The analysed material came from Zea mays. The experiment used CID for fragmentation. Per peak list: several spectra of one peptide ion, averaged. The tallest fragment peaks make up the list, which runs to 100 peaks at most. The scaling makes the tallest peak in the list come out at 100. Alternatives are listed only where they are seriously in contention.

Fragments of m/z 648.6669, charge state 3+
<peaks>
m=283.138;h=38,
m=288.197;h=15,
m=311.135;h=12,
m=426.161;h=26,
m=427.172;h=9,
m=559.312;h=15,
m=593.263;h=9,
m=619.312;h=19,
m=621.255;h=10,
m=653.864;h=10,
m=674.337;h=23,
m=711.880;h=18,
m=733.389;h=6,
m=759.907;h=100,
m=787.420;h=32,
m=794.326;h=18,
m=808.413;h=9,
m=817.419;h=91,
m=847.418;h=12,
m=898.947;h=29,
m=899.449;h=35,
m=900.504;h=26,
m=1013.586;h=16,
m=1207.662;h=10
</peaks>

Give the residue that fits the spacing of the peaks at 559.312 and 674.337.
gap=115.025; residue=aspartate (D); residue mass=115.027

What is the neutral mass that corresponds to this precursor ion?
The expression (m/z − 1.00728) × 3 evaluates to 1942.979 Da.

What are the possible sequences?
{"FYDPDVGHILLDGVDIR": "almost certain"}

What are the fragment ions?
* 759.907 = y14^2
* 817.419 = y15^2
* 283.138 = a2
* 899.449 = y16^2 M+1
* 787.420 = y7
* 898.947 = y16^2
* 426.161 = b3
* 900.504 = y8
* 674.337 = y6
* 619.312 = int. PDVGHI
* 794.326 = b7
* 1013.586 = y9
* 559.312 = y5
* 288.197 = y2
* 311.135 = b2
* 653.864 = y12^2
* 1207.662 = y11
* 808.413 = y15-H2O^2
* 427.172 = int. DPDV

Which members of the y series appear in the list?
y2, y5, y6, y7, y8, y9, y11, y12, y14, y15 and y16.

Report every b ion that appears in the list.
b2, b3 and b7.

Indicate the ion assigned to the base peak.
The annotation at m/z 759.907 is y14^2, which stands for the last 14 residues (PDVGHILLDGVDIR), charge 2+.

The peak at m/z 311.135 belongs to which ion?
The identity of the m/z 311.135 peak is b2: the first 2 residues (FY), charge 1+.